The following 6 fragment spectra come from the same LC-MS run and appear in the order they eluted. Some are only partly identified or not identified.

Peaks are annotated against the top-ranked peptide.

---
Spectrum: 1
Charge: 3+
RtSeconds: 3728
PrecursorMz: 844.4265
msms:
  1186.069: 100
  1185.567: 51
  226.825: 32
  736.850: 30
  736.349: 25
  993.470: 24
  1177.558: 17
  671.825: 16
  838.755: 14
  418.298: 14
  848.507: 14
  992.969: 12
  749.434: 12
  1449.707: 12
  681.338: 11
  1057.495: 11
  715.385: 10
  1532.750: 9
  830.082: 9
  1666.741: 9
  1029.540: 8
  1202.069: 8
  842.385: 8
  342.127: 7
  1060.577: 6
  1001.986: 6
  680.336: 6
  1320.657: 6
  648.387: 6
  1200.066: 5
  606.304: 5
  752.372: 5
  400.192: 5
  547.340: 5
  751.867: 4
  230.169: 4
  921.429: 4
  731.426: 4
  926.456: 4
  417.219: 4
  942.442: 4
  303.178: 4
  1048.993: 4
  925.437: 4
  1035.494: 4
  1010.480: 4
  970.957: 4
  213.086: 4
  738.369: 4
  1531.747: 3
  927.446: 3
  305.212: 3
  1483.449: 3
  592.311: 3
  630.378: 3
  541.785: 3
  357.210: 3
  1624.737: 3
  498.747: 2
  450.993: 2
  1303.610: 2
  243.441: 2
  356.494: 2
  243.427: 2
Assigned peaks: 303.178 is y2 +QR, 417.219 is y3 +N, 715.385 is y6 +GQI, 1029.540 is y10, 1320.657 is y12 +YQ, 736.349 is y13^2 +E[+21.9819], 842.385 is y15^2 +PD, 942.442 is y17^2 +TV, 992.969 is y18^2 +T, 1057.495 is y19^2 +E, 418.298 is b1 +[+304.2071]-L, 547.340 is b2 +E, 648.387 is b3 +T, 749.434 is b4 +T, 848.507 is b5 +V, 1060.577 is b7 +PD, 400.192 is y3-17, 1666.741 is y15-17, 630.378 is b3-18, 731.426 is b4-18, 838.755 is p-17^3, 305.212 is tag ion, 736.850 is y13^2 M+1, 993.470 is y18^2 M+1
Peptide call: [+304.2071]-LETTVPDEYQGSAVGQINQR + a sodium ion in place of a proton (+21.982 Da) (site open)
Assignment confidence: high, 90%
From protein: Elongation factor G 2 (fusA2, Q6MP77)
Precursor neutral mass: 2530.258 Da

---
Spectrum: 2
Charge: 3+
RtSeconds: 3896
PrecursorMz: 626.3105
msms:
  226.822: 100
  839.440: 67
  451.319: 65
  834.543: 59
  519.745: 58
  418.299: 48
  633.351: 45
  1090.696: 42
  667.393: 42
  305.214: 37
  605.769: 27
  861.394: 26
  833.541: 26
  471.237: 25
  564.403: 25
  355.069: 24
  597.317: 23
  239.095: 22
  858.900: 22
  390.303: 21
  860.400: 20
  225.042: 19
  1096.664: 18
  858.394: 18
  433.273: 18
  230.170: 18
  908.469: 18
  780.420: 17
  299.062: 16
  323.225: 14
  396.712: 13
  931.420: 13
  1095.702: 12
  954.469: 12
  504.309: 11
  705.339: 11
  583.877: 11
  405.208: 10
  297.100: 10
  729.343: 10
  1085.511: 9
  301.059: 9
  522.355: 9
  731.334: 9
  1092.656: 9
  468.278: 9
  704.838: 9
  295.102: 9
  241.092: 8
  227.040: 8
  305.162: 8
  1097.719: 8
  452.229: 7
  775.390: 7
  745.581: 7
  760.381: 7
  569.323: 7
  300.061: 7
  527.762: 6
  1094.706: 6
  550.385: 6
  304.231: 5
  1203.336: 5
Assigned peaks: 667.393 is y5, 839.440 is y7 +GD, 954.469 is y8 +N[+0.9840], 1085.511 is y9 +M, 729.343 is y12^2 +RSE, 396.712 is b4^2, 519.745 is b6^2 +MN[+0.9840], 605.769 is b8^2 +GD, 704.838 is b10^2 +VV, 305.162 is y2-17, 452.229 is y3-17, 775.390 is b4-17, 305.214 is tag ion, 705.339 is b10^2 M+1
Peptide call: [+304.2071]-DRSEMN[+0.9840]GDVVFFR
Assignment confidence: very high, 99%
Formula: C75[13C]7H126N20[15N]2O26S
Mass error: -0.7 ppm
Explained intensity: 25%
From protein: Phosphatidate phosphatase APP1 catalytic domain-containing protein (Bd1034, Q6MP33)
Precursor neutral mass: 1875.910 Da

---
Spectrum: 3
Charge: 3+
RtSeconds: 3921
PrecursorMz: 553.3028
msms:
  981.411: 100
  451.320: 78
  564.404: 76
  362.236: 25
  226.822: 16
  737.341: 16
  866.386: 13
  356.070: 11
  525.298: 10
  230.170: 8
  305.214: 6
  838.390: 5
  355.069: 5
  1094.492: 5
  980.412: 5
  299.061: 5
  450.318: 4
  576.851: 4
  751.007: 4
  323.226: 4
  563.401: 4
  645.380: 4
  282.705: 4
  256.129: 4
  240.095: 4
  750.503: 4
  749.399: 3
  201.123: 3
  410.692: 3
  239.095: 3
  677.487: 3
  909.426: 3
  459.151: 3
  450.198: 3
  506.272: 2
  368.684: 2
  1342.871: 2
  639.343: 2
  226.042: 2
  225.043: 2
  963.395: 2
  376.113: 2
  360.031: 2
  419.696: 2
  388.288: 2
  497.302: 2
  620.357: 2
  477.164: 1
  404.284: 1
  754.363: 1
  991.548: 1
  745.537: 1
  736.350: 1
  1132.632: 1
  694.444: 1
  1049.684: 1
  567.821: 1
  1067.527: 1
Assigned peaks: 451.320 is y1 +K[+304.2071], 564.404 is y2 +L, 282.705 is y2^2, 677.487 is y3 +I, 362.236 is b1 +[+304.2071]-G, 525.298 is b2 +Y, 737.341 is b4 +D[-18.0106]D, 866.386 is b5 +E, 981.411 is b6 +D, 1094.492 is b7 +I, 963.395 is b6-18, 497.302 is a2, 838.390 is a5, 376.113 is internal-YD[-18.0106]D, 305.214 is tag ion
Peptide call: [+304.2071]-GYD[-18.0106]DEDILK[+304.2071]
Assignment confidence: low, 45%
Other candidates: [+304.2071]-GYDD[-18.0106]EDILK[+304.2071] [low, 45%]
Same sequence; the site is what is uncertain.
Precursor neutral mass: 1656.887 Da

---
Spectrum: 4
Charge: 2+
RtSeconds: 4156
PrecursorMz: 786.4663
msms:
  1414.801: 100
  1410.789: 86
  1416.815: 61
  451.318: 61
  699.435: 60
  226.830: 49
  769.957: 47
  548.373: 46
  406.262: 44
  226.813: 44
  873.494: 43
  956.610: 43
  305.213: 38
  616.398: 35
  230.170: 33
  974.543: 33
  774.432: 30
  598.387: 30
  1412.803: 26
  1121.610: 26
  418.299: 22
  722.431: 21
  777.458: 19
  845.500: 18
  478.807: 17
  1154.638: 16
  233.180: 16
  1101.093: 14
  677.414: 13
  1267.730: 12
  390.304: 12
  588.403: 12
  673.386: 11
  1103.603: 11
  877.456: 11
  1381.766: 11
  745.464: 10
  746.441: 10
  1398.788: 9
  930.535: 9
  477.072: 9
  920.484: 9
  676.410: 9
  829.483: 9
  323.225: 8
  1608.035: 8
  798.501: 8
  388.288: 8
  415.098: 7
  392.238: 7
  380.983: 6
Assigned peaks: 451.318 is y1 +K[+304.2071], 598.387 is y2 +F, 699.435 is y3 +T, 798.501 is y4 +V, 1154.638 is y8, 418.299 is b1 +[+304.2071]-I, 673.386 is b4 +N[-17.0265]GT, 774.432 is b5 +T, 873.494 is b6 +V, 974.543 is b7 +T, 1121.610 is b8 +F, 1103.603 is b8-18, 390.304 is a1, 845.500 is a6, 777.458 is p-18^2, 305.213 is tag ion
Peptide call: [+304.2071]-IN[-17.0265]GTTVTFK[+304.2071]
Assignment confidence: moderate, 70%
Precursor neutral mass: 1570.918 Da

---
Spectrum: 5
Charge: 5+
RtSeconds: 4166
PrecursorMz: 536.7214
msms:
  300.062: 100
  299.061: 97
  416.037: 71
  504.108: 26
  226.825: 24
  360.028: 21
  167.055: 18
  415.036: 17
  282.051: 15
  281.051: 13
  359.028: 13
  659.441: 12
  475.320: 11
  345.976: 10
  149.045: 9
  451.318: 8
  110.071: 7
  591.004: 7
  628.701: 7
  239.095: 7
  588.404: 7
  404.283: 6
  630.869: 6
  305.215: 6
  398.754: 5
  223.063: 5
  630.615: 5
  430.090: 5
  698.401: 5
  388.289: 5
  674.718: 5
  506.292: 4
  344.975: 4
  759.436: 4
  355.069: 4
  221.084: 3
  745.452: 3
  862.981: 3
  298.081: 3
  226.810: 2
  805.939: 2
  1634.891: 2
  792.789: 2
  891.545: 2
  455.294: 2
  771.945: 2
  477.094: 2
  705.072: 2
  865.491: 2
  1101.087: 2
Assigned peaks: 451.318 is y1 +K[+304.2071], 771.945 is y7^2, 591.004 is y9^3 +LN[+0.9840], 628.701 is y10^3 +L, 759.436 is y14^3, 404.283 is b1 +[+304.2071]-V, 475.320 is b2 +A, 588.404 is b3 +L, 659.441 is b4 +A, 398.754 is b5^2 +H, 455.294 is b6^2 +L, 110.071 is imm. H, 305.215 is tag ion
Peptide call: [+304.2071]-VALAHLLN[+0.9840]REEMNK[+304.2071]K[+304.2071]
Assignment confidence: moderate, 80%
Other candidates: [+304.2071]-VALAHLLNREEMN[+0.9840]K[+304.2071]K[+304.2071] [very low, 5%]
Same sequence; the site is what is uncertain.
From protein: ABC-type Dipeptide transport protein, periplasmic (dppA, Q6MQU9)
Precursor neutral mass: 2678.571 Da

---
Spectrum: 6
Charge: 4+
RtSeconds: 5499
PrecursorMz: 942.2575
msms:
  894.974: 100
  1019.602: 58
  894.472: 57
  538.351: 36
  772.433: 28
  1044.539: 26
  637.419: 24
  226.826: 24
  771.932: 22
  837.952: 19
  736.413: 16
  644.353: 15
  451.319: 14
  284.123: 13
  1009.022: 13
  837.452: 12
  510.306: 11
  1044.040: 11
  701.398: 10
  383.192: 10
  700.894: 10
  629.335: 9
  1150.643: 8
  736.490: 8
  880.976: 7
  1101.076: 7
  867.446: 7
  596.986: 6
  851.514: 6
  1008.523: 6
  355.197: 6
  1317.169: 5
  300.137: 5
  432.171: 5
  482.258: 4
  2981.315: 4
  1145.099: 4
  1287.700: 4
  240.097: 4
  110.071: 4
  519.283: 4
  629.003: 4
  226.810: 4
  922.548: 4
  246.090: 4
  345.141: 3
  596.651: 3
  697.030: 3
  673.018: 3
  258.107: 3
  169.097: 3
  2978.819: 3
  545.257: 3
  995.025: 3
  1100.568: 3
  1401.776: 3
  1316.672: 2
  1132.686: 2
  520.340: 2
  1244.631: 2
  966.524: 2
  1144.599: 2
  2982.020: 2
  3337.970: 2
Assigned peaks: 451.319 is y1 +K[+304.2071], 538.351 is y2 +S, 637.419 is y3 +V, 736.490 is y4 +V, 851.514 is y5 +D, 922.548 is y6 +A, 1019.602 is y7 +P, 510.306 is y7^2, 1132.686 is y8 +I, 867.446 is b5, 966.524 is b6 +V, 1150.643 is b8 +AL, 1287.700 is b9 +H, 644.353 is b9^2, 700.894 is b10^2 +I, 736.413 is b11^2 +A, 771.932 is b12^2 +A, 837.452 is b13^2 +M, 894.472 is b14^2 +N, 1008.523 is b16^2 +PM, 1044.040 is b17^2 +A, 520.340 is y2-18, 169.097 is internal-PA, 240.097 is internal-EQ-18, 246.090 is internal-MN, 258.107 is internal-EQ, 284.123 is internal-PAD, 300.137 is internal-PMA, 345.141 is internal-SEQ, 383.192 is internal-PADV, 432.171 is internal-SSEQ, 482.258 is internal-PADVV, 110.071 is imm. H, 701.398 is b10^2 M+1, 772.433 is b12^2 M+1, 837.952 is b13^2 M+1, 894.974 is b14^2 M+1, 1009.022 is b16^2 M+1, 1044.539 is b17^2 M+1
Peptide call: [+304.2071]-TFAQDVALHIAAMNPMAISSEQIPADVVSK[+304.2071] isolated at M+3
Assignment confidence: high, 95%
Formula: C154[13C]14H274N38[15N]4O50S2
Explained intensity: 83%
From protein: Elongation factor Ts (tsf, P61331)
Precursor neutral mass: 3765.001 Da (M+3 peak)

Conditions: Proteolysis: trypsin. Measurements were performed with Orbitrap Fusion Lumos as the instrument.